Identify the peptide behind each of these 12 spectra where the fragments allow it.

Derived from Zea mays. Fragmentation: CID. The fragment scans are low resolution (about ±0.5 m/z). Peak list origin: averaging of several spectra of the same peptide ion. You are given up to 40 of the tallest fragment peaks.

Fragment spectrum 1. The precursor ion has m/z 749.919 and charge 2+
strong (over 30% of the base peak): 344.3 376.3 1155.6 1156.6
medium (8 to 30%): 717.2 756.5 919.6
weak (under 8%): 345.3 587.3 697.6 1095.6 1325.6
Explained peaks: {"376.3": "y1 +K(+229.16)", "1155.6": "y8", "344.3": "b1 +(+229.16)-N", "756.5": "b5", "919.6": "b6 +Y", "1095.6": "a8", "1156.6": "y8 13C"}
Matches:
1) (+229.16)-NPSLDYGFK(+229.16): 99%
Stretches of unproven order: P2-D5, G7-F8

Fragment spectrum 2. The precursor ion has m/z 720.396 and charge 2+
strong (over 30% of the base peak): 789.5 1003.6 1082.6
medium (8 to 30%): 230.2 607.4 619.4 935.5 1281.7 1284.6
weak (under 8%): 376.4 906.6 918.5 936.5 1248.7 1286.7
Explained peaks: {"935.5": "y8", "1082.6": "y9 +F", "619.4": "b3 +(+229.16)-QFN", "789.5": "b5 +GL", "1003.6": "b7 +VD", "918.5": "y8-NH3", "1248.7": "b9-NH3", "936.5": "y8 13C"}
Matches:
1) (+229.16)-QFNGLVDVYR: 99%
Stretches of unproven order: G4-L5, V6-D7, V8-R10

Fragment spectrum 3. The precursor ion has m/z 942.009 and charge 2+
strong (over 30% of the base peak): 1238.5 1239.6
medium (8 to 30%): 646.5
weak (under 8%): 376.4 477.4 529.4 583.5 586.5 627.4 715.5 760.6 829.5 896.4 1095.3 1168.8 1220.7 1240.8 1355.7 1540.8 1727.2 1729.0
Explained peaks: {"376.4": "y1 +K(+229.16)", "477.4": "y2 +T", "760.6": "y5 +DPA", "1168.8": "y8 +NFF", "1540.8": "y11 +WGE", "529.4": "b2 +(+229.16)-LW", "586.5": "b3 +G", "715.5": "b4 +E", "829.5": "b5 +N", "1238.5": "b8 +FFD", "627.4": "y4-H2O", "1220.7": "b8-H2O", "1239.6": "b8 13C"}
Matches:
1) (+229.16)-LWGENFFDPATK(+229.16): 99%
Stretches of unproven order: P9-A10

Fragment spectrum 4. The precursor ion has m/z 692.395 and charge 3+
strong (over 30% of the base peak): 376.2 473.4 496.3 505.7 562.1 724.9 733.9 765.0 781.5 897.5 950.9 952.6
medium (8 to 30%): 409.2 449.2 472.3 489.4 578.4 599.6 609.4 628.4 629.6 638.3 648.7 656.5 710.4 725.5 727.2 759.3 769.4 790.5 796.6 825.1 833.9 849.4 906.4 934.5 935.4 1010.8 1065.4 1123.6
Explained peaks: {"409.2": "y3 +YAR", "496.3": "y4 +S", "609.4": "y5 +L", "710.4": "y6 +T", "952.6": "y8 +NQ", "472.3": "b2 +(+229.16)-EI", "656.5": "b4 +PS", "769.4": "b5 +L", "897.5": "b6 +Q", "1010.8": "b7 +L", "1123.6": "b8 +I", "562.1": "b8++", "733.9": "b11++ +NQT", "790.5": "b12++ +L", "833.9": "b13++ +S", "950.9": "b15++ +YA", "934.5": "y8-H2O", "638.3": "b4-H2O", "724.9": "b11-H2O++", "781.5": "b12-H2O++", "825.1": "b13-H2O++", "628.4": "a4"}
Matches:
1) (+229.16)-EIPSLQLINQTLSYAR: 99%
Stretches of unproven order: E1-I2, P3-S4, N9-Q10, Y14-A15

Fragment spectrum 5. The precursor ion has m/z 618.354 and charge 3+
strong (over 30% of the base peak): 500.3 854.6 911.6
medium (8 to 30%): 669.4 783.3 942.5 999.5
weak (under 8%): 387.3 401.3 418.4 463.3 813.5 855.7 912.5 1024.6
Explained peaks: {"387.3": "y3 +VIR", "854.6": "y7", "911.6": "y8 +G", "1024.6": "y9 +L", "418.4": "b2 +(+229.16)-TS", "942.5": "b6", "999.5": "b7 +G", "500.3": "b7++", "669.4": "b10++ +PQI", "783.3": "b12++ +EV", "855.7": "y7 13C", "912.5": "y8 13C"}
Matches:
1) (+229.16)-TSPQWLGPQIEVIR: 90%
Stretches of unproven order: T1-S2, P3-W5, P8-I10, I13-R14

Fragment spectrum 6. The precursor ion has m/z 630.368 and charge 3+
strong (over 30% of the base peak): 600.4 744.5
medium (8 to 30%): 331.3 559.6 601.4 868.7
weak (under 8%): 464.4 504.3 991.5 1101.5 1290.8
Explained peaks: {"744.5": "y5", "600.4": "b4", "559.6": "y3-NH3", "331.3": "a1", "601.4": "b4 13C"}
Matches:
1) (+229.16)-EAVAPYERPALSK(+229.16): 60%

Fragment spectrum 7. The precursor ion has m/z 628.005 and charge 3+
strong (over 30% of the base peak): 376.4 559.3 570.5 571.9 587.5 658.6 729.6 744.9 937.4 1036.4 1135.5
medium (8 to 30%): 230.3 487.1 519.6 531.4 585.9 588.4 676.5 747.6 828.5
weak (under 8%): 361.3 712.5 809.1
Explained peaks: {"376.4": "y1 +K(+229.16)", "676.5": "y4 +AQT", "747.6": "y5 +A", "487.1": "b3 +(+229.16)-EAG", "937.4": "b7", "1036.4": "b8 +V", "1135.5": "b9 +V", "230.3": "y2-H2O++", "828.5": "y6-H2O", "559.3": "b9-H2O++", "744.9": "b13-H2O++"}
Matches:
1) (+229.16)-EAGSTM(+15.99)DVVAAQTK(+229.16): 90%
Stretches of unproven order: E1-G3, S4-D7, A11-T13

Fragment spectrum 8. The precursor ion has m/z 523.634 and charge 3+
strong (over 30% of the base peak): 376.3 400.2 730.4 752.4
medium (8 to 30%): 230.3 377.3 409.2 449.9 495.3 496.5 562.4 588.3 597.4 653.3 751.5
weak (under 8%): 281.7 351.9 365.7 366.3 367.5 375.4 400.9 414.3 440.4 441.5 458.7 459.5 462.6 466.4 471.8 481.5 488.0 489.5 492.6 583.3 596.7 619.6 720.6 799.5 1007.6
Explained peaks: {"376.3": "y1 +K(+229.16)", "562.4": "y2 +W", "281.7": "y2++", "619.6": "y3 +G", "720.6": "y4 +T", "409.2": "y5++ +P", "653.3": "b3 +(+229.16)-FFE", "752.4": "b4 +V", "1007.6": "b7 +PTG", "799.5": "y5-H2O", "400.2": "y5-H2O++", "449.9": "y6-H2O++", "495.3": "b7-H2O++"}
Matches:
1) (+229.16)-FFEVPTGWK(+229.16): 99%
Stretches of unproven order: F1-E3

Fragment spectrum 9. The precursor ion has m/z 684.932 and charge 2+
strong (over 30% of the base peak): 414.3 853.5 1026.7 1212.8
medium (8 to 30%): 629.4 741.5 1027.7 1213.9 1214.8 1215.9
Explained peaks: {"629.4": "y5", "1026.7": "y9", "414.3": "b2 +(+229.16)-LA", "853.5": "b6", "1027.7": "y9 13C"}
Matches:
1) (+229.16)-LAVNLIPFPR: 90%
Stretches of unproven order: V3-L5, P7-R10

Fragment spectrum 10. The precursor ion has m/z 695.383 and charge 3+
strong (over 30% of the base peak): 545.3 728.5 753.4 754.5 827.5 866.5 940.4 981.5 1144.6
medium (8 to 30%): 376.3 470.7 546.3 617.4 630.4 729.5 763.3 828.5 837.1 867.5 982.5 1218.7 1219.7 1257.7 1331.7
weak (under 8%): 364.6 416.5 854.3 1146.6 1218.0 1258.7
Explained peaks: {"545.3": "y4", "753.4": "y6 +HA", "866.5": "y7 +I", "981.5": "y8 +D", "1144.6": "y9 +Y", "1257.7": "y10 +I", "364.6": "b6++", "827.5": "b7 +V", "940.4": "b8 +I", "470.7": "b8++", "1218.7": "b10 +YD", "1331.7": "b11 +I", "728.5": "y12++ or b6", "763.3": "y13-NH3++ or y13-H2O++", "546.3": "y4 13C", "754.5": "y6 13C", "828.5": "b7 13C", "867.5": "y7 13C", "982.5": "y8 13C", "1219.7": "b10 13C", "1258.7": "y10 13C"}
Matches:
1) (+229.16)-GGPTSVVIYDIHALQER: 90%
Stretches of unproven order: G1-V6, H12-A13, L14-R17

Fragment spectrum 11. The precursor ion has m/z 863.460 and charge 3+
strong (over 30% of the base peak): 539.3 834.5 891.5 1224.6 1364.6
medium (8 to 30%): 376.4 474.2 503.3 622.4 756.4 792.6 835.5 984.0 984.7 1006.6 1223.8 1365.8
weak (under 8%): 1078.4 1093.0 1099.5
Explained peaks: {"376.4": "y1 +K(+229.16)", "622.4": "y3 +FV", "834.5": "y5 +PD", "891.5": "y6 +G", "1006.6": "y7 +D", "1364.6": "y10 +PNF", "756.4": "y11++ +F", "539.3": "b9++", "1224.6": "b10 +F", "984.0": "b17++", "1365.8": "y10 13C"}
Matches:
1) (+229.16)-HGAINLGQGFPNFDGPDFVK(+229.16): 90%
Stretches of unproven order: H1-G9, P11-F13, P16-D17, F18-V19

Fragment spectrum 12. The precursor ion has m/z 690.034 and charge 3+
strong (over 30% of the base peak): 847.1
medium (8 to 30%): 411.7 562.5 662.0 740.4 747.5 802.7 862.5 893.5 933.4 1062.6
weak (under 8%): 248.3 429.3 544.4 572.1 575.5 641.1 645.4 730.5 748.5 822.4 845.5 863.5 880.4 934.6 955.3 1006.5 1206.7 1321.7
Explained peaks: {"747.5": "y4", "862.5": "y5 +D", "933.4": "y6 +A", "1062.6": "y7 +E", "822.4": "b6", "411.7": "b6++", "893.5": "b7 +A", "1006.5": "b8 +L", "1206.7": "b10 +EA", "1321.7": "b11 +D", "847.1": "b14++ +WNA", "429.3": "y2-H2O", "544.4": "y3-NH3", "730.5": "y4-NH3", "845.5": "y5-NH3", "802.7": "b13-H2O++", "748.5": "y4 13C", "863.5": "y5 13C", "934.6": "y6 13C"}
Matches:
1) (+229.16)-HTPEGAALEADWNAK(+229.16): 99%
Stretches of unproven order: H1-A6, W12-A14